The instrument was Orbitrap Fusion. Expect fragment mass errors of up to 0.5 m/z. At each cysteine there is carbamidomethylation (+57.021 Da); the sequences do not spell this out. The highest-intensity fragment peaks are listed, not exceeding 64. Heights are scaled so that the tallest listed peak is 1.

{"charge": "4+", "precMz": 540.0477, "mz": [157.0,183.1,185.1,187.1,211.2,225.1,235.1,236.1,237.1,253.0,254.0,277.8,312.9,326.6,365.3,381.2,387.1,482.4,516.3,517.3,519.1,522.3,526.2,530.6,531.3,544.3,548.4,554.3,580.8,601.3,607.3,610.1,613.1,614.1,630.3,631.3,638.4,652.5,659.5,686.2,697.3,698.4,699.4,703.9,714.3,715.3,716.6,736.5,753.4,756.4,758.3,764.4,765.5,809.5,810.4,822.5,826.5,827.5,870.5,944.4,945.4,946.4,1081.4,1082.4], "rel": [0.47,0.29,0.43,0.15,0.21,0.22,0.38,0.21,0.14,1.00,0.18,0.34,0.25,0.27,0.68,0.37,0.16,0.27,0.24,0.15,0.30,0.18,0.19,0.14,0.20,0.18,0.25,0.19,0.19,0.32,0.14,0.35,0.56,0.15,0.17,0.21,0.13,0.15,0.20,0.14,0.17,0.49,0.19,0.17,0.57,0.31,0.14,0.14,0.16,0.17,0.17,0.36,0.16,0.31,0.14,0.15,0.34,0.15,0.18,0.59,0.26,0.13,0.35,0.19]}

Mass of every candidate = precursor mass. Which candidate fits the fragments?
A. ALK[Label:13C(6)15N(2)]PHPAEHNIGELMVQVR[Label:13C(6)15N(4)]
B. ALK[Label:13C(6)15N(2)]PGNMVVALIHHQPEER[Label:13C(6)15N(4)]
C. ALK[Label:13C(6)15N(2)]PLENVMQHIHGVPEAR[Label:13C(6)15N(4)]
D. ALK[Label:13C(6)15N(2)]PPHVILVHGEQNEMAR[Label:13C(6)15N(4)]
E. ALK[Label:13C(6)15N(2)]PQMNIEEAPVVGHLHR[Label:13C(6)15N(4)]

D fits best. b and y ions matched to peaks: 9 for A, 5 for B, 8 for C, 17 for D and 8 for E.

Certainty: firm
Matched peaks: a2 = 157.0, y1 or b2 = 185.1, y3 = 387.1, y4 = 516.3, y14^3 or b15^3 = 548.4, y15^3 = 580.8, b11^2 or y16-H2O^3 = 607.3, y16^3 = 613.1, y5 = 630.3, b6 = 652.5, y12^2 = 703.9, y13^2 = 753.4, y6 = 758.3, b14^2 = 764.4, y15^2 = 870.5, y8 = 944.4, y8 isotope = 945.4, y9 = 1081.4, y9 isotope = 1082.4